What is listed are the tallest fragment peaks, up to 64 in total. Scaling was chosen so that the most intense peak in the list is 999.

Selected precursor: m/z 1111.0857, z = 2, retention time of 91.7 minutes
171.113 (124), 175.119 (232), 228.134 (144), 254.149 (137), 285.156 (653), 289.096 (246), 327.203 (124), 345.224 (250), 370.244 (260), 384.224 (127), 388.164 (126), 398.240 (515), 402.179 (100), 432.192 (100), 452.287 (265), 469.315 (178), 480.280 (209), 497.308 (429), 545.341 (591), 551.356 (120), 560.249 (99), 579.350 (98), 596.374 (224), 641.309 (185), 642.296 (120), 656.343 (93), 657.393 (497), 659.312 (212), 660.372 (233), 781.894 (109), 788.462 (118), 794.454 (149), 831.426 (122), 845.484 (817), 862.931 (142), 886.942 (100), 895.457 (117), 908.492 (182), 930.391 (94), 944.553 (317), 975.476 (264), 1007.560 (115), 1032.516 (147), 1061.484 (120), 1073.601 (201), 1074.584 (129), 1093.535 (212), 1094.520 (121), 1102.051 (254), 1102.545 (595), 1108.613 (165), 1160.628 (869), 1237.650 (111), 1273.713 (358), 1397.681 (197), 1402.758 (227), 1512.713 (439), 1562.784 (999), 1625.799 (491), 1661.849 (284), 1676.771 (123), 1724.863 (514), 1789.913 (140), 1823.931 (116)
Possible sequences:
- GLNLVVLDC[Carbamidomethyl]ETVNHPTQLAK (0.99)
Mods: carbamidomethylation on C9
Theoretical neutral mass: 2220.1573 Da
Precursor mass error: -0.2 ppm
Backbone bonds with an ion: 14 of 19
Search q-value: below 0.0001
Measured neutral mass: 2220.157 Da
What each peak is: 657.393 = y6, 794.454 = y7, 908.492 = y8, 1007.560 = y9, 1108.613 = y10, 1237.650 = y11, 1397.681 = y12, 1512.713 = y13, 1625.799 = y14, 1724.863 = y15, 862.931 = y15++, 1823.931 = y16, 171.113 = b2, 285.156 = b3, 398.240 = b4, 497.308 = b5, 596.374 = b6, 1661.849 = b15, 831.426 = b15++, 480.280 = b5-NH3, 579.350 = b6-NH3, 370.244 = a4, 469.315 = a5, 327.203 = int NLV
Looks chimeric with: GTLC[Carbamidomethyl]QVC[Carbamidomethyl]EISEVGKDSIGLR, 2+, precursor 1111.06. Ions: 175.119 = y1, 345.224 = y3, 432.192 = b4, 545.341 = y5, 560.249 = b5, 660.372 = y6, 788.462 = y7, 845.484 = y8, 944.553 = y9, 1073.601 = y10, 1160.628 = y11, 1273.713 = y12, 1402.758 = y13, 1562.784 = y14, 1676.771 = b15, 1789.913 = y16

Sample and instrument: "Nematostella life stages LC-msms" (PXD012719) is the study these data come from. This sample is of Nematostella vectensis origin. Peptides were produced with trypsin as the protease. MS2 spectra: HCD, acquired on Q Exactive.